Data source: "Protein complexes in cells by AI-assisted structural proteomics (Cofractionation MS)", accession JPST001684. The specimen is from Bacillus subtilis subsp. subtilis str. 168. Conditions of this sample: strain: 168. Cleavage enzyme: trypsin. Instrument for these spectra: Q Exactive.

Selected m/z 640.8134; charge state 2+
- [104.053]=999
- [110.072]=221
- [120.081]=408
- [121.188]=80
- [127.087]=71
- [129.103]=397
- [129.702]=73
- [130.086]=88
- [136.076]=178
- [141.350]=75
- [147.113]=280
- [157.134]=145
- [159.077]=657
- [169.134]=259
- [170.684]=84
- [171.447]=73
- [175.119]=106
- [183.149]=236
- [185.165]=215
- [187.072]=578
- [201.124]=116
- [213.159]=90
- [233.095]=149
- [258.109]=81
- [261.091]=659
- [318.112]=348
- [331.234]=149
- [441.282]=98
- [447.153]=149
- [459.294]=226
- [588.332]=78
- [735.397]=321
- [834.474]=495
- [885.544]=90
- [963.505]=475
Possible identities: {"DAMEVFEQALK": 0.99}
PTMs: none
Molecular formula: C56H89N13O19S
Error: +0.3 ppm
Bonds covered: 8 of 10
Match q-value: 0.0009
From protein: Small ribosomal subunit protein uS7 (rpsG, P21469)
Position in protein: 57-67
Taxon: Bacillus subtilis
Observed mass: 1279.612 Da
Specificity: one end was not made by the enzyme
Order not fixed by the main ion series: D1-A2, A9-L10
Ion assignments: 104.053 imm. M, 120.081 imm. F, 129.103 y1-H2O, 130.086 y1-NH3, 147.113 y1, 159.077 a2, 187.072 b2, 233.095 int. ME-CO, 258.109 int. EQ, 261.091 int. ME, 318.112 b3, 331.234 y3, 441.282 y4-H2O, 447.153 b4, 459.294 y4, 588.332 y5, 735.397 y6, 834.474 y7, 963.505 y8